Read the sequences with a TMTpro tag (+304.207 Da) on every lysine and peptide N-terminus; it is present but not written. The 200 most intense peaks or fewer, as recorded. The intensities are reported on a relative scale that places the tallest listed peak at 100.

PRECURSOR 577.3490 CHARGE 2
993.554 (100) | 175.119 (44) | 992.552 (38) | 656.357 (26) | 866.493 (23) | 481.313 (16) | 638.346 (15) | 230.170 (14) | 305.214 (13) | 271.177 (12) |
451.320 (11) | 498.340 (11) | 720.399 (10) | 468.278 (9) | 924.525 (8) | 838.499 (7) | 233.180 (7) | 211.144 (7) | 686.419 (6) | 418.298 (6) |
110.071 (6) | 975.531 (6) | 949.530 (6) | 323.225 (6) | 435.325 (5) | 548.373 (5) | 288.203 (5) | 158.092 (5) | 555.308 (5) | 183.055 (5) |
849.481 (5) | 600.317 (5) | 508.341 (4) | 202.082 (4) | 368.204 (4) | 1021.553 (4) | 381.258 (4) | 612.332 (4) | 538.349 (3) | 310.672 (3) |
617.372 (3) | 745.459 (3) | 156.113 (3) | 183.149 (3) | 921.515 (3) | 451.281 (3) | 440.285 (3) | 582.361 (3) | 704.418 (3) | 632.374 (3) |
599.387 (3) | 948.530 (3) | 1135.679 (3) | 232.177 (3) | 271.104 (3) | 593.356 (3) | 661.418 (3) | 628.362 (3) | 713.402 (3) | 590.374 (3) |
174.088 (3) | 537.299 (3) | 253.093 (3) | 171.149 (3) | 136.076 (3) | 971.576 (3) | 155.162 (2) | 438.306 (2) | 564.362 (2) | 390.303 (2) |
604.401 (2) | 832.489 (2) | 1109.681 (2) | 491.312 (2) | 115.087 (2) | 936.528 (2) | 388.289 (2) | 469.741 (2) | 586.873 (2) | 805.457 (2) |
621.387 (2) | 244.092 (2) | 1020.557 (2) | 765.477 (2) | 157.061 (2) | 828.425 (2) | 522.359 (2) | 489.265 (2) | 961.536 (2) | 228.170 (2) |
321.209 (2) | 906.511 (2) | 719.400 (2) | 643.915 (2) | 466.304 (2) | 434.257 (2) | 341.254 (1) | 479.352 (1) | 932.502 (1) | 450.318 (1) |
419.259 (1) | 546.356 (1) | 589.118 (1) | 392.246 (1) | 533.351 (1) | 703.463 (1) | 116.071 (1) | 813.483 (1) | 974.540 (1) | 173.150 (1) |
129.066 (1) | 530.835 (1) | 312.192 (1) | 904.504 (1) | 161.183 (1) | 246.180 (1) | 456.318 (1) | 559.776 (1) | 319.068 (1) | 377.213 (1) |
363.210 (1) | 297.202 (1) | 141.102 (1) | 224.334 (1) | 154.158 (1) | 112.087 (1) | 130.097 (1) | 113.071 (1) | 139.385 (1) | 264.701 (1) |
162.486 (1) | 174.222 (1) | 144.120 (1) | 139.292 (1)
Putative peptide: YSTPLIR
Posterior probability: 95%
Chemical formula: C47[13C]7H89N11[15N]2O14
Mass error: +0.6 ppm
Explained intensity: 33%
Backbone bonds with an ion: 5 of 6
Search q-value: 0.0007
Protein: Amine oxidase [copper-containing] 3 (Aoc3, O70423)
Species: Mus musculus
Observed mass: 1152.683 Da
Order taken from the database: P4-L5
Ion assignments: 175.119 is y1, 288.203 is y2, 498.340 is y4, 599.387 is y5, 686.419 is y6, 468.278 is b1, 555.308 is b2, 656.357 is b3, 866.493 is b5, 158.092 is y1-NH3, 271.177 is y2-NH3, 481.313 is y4-NH3, 582.361 is y5-NH3, 537.299 is b2-H2O, 638.346 is b3-H2O, 440.285 is a1, 628.362 is a3, 838.499 is a5, 312.192 is internal-TPL, 112.087 is R-NH3 immonium, 136.076 is Y immonium, 305.214 is cleaved tag

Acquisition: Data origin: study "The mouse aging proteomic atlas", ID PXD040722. The analysed material came from Mus musculus. The sample: strain: C57BL/6J; genotype: wild type; mixed in run: ages 6, 15, 24 and 30 months. Cleavage enzyme: trypsin. Tandem mass spectra were obtained on Orbitrap Fusion Lumos.